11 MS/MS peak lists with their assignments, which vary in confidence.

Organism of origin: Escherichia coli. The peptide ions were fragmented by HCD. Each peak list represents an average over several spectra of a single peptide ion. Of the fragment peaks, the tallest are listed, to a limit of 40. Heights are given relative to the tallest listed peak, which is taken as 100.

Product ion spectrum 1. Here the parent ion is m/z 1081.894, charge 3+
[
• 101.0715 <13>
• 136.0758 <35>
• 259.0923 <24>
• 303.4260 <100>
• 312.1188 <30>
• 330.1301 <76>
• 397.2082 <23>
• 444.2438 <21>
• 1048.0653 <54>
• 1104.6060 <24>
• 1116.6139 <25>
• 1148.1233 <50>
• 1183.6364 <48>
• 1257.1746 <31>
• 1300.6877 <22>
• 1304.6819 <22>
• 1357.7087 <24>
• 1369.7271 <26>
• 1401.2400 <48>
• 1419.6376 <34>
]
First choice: EEAISNSFASLGLM(ox)AAQIQSQIAGRPLPEAK
Probability correct: 0.90
Matched peaks:
- 330.13: b3
- 1048.07: y20^2
- 1148.12: y22^2
- 1401.24: y27^2
- 1183.64: y23^2
- 1257.17: y24^2
- 312.12: b3-H2O
- 1104.61: y21^2
- 1357.71: y26^2
- 259.09: b2
- 1300.69: y25^2
- 444.24: y4
- 101.07: imm Q

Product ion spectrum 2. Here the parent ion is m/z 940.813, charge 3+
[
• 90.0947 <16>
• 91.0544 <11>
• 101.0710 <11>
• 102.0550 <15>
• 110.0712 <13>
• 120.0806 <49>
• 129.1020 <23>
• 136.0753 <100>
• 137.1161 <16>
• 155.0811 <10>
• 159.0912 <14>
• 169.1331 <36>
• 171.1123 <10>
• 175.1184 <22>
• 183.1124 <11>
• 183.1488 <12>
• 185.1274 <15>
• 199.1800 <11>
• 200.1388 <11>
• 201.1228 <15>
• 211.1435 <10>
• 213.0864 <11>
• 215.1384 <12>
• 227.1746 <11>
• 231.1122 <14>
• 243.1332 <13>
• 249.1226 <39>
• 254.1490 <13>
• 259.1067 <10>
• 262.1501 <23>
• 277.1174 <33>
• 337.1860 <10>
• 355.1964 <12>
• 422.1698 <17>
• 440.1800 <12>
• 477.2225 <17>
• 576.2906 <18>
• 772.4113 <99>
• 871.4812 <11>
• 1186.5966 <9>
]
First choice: EFYAPVGTTLLEALESNNVPVVAAC(cam)R
Probability correct: 0.90
Matched peaks:
- 136.08: imm Y
- 772.41: y7
- 120.08: imm F
- 249.12: a2
- 277.12: b2
- 175.12: y1
- 576.29: y5
- 477.22: y4
- 422.17: b3-H2O
- 102.06: a1
- 185.13: int(AL)
- 243.13: int(LE)
- 254.15: int(PVG)
- 215.14: int(TL)
- 440.18: b3
- 355.20: int(PVGT)
- 199.18: int(LL-CO)
- 227.17: int(LL)
- 871.48: y8
- 259.11: b2-H2O
- 171.11: int(VA)
- 1186.60: y11

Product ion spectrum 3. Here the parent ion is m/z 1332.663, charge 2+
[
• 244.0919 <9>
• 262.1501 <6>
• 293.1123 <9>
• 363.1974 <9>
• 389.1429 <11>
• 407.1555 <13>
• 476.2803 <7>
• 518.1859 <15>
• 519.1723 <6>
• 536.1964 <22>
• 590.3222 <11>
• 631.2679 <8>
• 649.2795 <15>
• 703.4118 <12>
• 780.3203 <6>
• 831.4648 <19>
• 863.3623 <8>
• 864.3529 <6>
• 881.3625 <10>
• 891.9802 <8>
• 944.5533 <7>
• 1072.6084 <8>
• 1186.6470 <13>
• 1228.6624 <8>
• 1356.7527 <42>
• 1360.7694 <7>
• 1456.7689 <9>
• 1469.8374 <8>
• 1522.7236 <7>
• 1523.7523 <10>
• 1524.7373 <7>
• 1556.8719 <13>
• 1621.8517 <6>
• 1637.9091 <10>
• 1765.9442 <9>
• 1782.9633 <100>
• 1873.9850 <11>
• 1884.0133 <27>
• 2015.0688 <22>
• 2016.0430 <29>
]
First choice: EN(deam)YEIMTPESIGLNQIQLNLTSR
Probability correct: 0.90
Other possibilities: ENYEIMTPESIGLN(deam)QIQLNLTSR (confidence 0.05)
These differ only in where the modification sits.
Matched peaks, assuming the first:
- 1782.96: y16
- 1356.75: y12
- 2016.04: y18 iso1
- 1884.01: y17
- 2015.07: y18
- 831.46: y7
- 1556.87: y14
- 1186.65: y10
- 703.41: y6
- 590.32: y5
- 363.20: y3
- 293.11: int(YE)
- 1765.94: y16-NH3
- 1072.61: y9
- 1469.84: y13
- 891.98: y16^2
- 476.28: y4
- 944.55: y8
- 262.15: y2
- 519.17: b4-H2O

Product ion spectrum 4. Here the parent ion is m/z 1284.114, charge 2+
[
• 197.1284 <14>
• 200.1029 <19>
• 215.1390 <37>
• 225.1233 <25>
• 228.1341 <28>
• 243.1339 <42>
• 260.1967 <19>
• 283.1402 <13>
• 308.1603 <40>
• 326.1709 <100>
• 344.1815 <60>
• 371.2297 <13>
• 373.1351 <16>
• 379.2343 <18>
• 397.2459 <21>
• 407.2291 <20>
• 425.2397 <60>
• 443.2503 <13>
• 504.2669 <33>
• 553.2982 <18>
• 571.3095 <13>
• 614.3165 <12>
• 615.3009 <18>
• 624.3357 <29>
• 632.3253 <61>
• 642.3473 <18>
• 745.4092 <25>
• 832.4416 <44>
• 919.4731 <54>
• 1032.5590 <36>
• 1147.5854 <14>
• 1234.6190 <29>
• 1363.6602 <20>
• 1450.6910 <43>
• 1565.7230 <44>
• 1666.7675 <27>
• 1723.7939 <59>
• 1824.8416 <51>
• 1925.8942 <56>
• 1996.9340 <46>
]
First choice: ELTVQATTGTN(deam)SESDLSSIQDEIK
Probability correct: 0.99
Matched peaks:
- 326.17: b3-H2O
- 632.33: y5
- 344.18: b3
- 425.24: b4-H2O
- 1723.79: y16
- 1925.89: y18
- 919.47: y8
- 1824.84: y17
- 1996.93: y19
- 832.44: y7
- 1565.72: y14
- 1450.69: y13
- 243.13: b2
- 215.14: a2
- 1032.56: y9
- 504.27: y4
- 1234.62: y11
- 624.34: b6-H2O
- 228.13: int(VQ)
- 1666.77: y15
- 745.41: y6
- 225.12: b2-H2O
- 1363.66: y12
- 260.20: y2
- 200.10: int(QA)
- 615.30: y5-NH3
- 553.30: b5-H2O
- 642.35: b6
- 373.14: int(QDE)
- 1147.59: y10
- 371.23: y3-H2O
- 571.31: b5
- 443.25: b4
- 614.32: y5-H2O

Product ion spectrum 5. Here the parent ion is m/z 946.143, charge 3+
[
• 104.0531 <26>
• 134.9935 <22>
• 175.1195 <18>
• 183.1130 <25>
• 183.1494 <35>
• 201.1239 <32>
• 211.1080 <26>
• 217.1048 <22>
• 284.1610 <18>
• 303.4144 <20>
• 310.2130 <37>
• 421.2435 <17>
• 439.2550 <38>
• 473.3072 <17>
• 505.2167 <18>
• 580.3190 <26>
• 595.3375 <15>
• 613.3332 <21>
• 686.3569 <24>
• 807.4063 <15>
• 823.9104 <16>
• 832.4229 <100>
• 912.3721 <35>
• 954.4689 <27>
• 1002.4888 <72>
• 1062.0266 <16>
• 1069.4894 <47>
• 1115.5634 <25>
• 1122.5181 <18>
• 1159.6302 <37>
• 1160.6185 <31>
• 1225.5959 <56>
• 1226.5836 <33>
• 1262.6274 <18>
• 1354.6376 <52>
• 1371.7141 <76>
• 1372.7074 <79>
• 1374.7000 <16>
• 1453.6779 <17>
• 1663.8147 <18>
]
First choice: EFTM(ox)TQSAPLMVLPDPDEFVVVQVK
Probability correct: 0.60
Matched peaks:
- 1372.71: y12 iso1
- 1371.71: y12
- 310.21: int(VLP)
- 1159.63: y10
- 912.37: b8
- 1160.62: y10 iso1
- 580.32: y10^2
- 104.05: imm M
- 686.36: y12^2
- 1122.52: b10
- 473.31: y4

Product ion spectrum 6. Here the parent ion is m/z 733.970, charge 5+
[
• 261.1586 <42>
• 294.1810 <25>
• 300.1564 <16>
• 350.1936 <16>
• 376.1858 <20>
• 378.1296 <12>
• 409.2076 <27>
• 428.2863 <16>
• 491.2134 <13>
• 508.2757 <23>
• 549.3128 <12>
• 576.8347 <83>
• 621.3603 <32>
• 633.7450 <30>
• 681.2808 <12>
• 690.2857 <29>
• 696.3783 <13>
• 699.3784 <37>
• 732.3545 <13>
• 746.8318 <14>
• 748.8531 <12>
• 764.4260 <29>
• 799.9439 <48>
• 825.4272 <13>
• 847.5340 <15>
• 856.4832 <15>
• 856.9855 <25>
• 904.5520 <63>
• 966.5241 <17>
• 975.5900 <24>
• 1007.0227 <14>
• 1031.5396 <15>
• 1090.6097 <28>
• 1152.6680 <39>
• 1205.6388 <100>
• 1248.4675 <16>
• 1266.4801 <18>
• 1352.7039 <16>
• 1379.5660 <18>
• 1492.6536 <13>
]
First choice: EGDYQRADESDLILEGYIAFLDPPKETTAPALK
Probability correct: 0.90
Matched peaks:
- 576.83: y11^2
- 799.94: y15^2
- 1152.67: y11
- 633.75: b11^2
- 690.29: b12^2
- 764.43: y14^2
- 856.99: y16^2 iso1
- 376.19: int(FLD)
- 1266.48: b11
- 1379.57: b12
- 966.52: y18^2
- 428.29: y4
- 300.16: int(LEG)
- 1248.47: b11-H2O
- 856.48: y16^2
- 746.83: b13^2
- 1492.65: b13
- 681.28: b12-H2O^2

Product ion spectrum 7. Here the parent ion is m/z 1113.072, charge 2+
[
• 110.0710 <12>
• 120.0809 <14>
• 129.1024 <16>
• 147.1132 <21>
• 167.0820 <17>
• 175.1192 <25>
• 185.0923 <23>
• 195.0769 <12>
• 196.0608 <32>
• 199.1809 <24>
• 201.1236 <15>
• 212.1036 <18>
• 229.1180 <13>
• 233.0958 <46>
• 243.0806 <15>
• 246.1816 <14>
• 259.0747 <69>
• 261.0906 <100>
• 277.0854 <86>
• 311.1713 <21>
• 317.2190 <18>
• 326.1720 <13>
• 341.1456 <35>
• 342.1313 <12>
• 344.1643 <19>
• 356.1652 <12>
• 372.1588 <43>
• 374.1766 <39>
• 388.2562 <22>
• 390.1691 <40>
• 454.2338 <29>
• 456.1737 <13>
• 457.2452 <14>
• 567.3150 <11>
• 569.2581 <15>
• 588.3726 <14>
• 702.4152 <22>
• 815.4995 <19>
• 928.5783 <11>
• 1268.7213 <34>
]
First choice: E(pyro)M(ox)LIADGIDPN(deam)ELLNSLAAVK
Probability correct: 0.99
Matched peaks:
- 259.07: b2
- 372.16: b3
- 388.26: y4
- 702.42: y7
- 147.11: y1
- 344.16: a3
- 815.50: y8
- 317.22: y3
- 129.10: y1-H2O
- 588.37: y6
- 246.18: y2
- 326.17: int(IDP)
- 342.13: int(PN(deam)E)
- 195.08: b2-CH4SO
- 928.58: y9

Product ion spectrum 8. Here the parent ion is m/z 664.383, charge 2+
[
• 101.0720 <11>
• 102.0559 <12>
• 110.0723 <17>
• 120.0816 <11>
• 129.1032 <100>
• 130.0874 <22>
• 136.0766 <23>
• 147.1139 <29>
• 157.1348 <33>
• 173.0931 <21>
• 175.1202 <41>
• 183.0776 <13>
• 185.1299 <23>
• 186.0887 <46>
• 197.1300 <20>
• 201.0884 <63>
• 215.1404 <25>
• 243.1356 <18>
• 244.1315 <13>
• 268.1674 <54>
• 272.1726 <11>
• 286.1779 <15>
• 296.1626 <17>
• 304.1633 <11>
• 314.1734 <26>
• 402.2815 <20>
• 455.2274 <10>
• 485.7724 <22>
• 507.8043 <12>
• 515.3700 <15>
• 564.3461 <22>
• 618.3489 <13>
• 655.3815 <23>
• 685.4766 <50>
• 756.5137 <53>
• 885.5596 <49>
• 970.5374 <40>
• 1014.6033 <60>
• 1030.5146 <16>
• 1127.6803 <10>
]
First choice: EAIEEAGLIVKR
Probability correct: 0.99
Matched peaks:
- 201.09: b2
- 1014.60: y9
- 756.51: y7
- 685.48: y6
- 885.56: y8
- 175.12: y1
- 157.13: int(AI-CO)
- 314.17: b3
- 215.14: int(IE-CO)
- 655.38: precursor-H2O^2
- 185.13: int(AI)
- 564.35: y10^2
- 173.09: a2
- 402.28: y3
- 243.14: int(IE)
- 296.16: b3-H2O
- 515.37: y4
- 286.18: a3
- 183.08: b2-H2O
- 507.80: y9^2
- 102.06: a1
- 1127.68: y10

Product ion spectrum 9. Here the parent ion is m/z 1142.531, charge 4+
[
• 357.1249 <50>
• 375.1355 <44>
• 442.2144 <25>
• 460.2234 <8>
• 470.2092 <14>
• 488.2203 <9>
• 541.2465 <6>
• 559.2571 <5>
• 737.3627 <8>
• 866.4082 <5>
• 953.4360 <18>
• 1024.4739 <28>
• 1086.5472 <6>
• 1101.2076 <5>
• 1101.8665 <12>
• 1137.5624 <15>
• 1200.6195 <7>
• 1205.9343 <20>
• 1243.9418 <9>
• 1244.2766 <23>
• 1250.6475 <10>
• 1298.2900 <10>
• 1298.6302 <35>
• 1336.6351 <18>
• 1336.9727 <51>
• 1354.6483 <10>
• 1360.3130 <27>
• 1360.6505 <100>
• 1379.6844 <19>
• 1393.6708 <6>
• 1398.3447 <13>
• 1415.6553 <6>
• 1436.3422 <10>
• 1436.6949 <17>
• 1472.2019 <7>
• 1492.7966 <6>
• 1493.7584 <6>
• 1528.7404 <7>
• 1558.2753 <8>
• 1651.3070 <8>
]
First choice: EMNIADYDAELWQAMEQ(deam)EKVRQEEHIELIASENYTSPR
Probability correct: 0.35
Other possibilities: EMNIADYDAELWQAMEQEKVRQ(deam)EEHIELIASENYTSPR (confidence 0.35); EMNIADYDAELWQ(deam)AMEQEKVRQEEHIELIASENYTSPR (confidence 0.15)
These differ only in where the modification sits.
Matched peaks, assuming the first:
- 1360.65: y34^3
- 1336.97: y33^3
- 357.12: b3-H2O
- 375.14: b3
- 1298.63: y32^3
- 1024.47: y9
- 1244.28: y31^3
- 1205.93: y30^3
- 1379.68: y12
- 953.44: y8
- 1436.69: y36^3 iso1
- 1137.56: y10
- 470.21: b4-H2O
- 1398.34: y35^3
- 1250.65: y11
- 1436.34: y36^3
- 488.22: b4
- 460.22: a4
- 737.36: y6
- 1492.80: y13
- 1393.67: y23^2
- 541.25: b5-H2O
- 1086.55: y18^2
- 559.26: b5
- 866.41: y7

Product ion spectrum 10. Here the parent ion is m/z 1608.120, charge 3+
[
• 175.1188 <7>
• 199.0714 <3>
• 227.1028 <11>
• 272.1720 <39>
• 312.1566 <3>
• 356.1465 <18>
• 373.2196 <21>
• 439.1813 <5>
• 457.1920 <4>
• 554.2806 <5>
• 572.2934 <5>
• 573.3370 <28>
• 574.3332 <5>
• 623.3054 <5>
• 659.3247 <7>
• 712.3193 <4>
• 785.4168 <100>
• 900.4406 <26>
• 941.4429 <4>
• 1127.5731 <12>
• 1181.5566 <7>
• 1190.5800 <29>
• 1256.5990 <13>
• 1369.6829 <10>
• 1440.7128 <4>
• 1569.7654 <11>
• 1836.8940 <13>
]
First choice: ELESISPNAAATQVDGTQMSLLSVPEETSPAVEALENLDPDSLTPR
Probability correct: 0.90
Matched peaks:
- 785.42: y7
- 272.17: y2
- 1190.58: y22^2
- 573.34: y5
- 900.44: y8
- 373.22: y3
- 356.15: int(PEE)
- 1256.60: y11
- 1127.57: y10
- 1569.77: y14
- 227.10: int(PE)
- 1369.68: y12
- 175.12: y1
- 1181.56: y22-H2O^2
- 659.32: b6
- 572.29: b5
- 574.33: y5 iso1
- 554.28: b5-H2O
- 1440.71: y13
- 941.44: b9
- 457.19: int(PEET)

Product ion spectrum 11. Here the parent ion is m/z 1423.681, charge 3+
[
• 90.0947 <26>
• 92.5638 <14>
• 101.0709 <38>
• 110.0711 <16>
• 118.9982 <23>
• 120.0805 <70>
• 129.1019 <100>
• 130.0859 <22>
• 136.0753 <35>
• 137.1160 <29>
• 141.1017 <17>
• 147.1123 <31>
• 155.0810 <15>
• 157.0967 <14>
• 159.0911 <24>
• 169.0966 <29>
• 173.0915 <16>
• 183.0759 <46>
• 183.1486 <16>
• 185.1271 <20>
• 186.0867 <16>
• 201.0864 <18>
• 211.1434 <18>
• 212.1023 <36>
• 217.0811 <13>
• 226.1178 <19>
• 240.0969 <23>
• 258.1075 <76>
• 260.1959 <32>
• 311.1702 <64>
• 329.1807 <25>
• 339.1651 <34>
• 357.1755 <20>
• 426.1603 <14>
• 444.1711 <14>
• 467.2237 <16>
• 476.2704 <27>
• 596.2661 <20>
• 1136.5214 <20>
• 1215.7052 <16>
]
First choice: EAGVQEADFLANVDKLSEDAFDDQCTGANPRYPLISELK
Probability correct: 0.60
Matched peaks:
- 129.10: y1-H2O
- 258.11: b3
- 120.08: imm F
- 183.08: b2-H2O
- 101.07: imm Q
- 212.10: int(NP)
- 136.08: imm Y
- 339.17: b4-H2O
- 260.20: y2
- 147.11: y1
- 476.27: y4
- 329.18: a4
- 240.10: b3-H2O
- 130.09: y1-NH3
- 185.13: int(LA)
- 357.18: b4
- 596.27: b6-H2O
- 201.09: b2
- 211.14: int(PL)
- 173.09: a2
- 183.15: int(PL-CO)
- 186.09: int(AN)
- 467.22: b5-H2O
- 1215.71: y10
- 444.17: int(QEAD)
- 157.10: int(GV)
- 217.08: int(SE)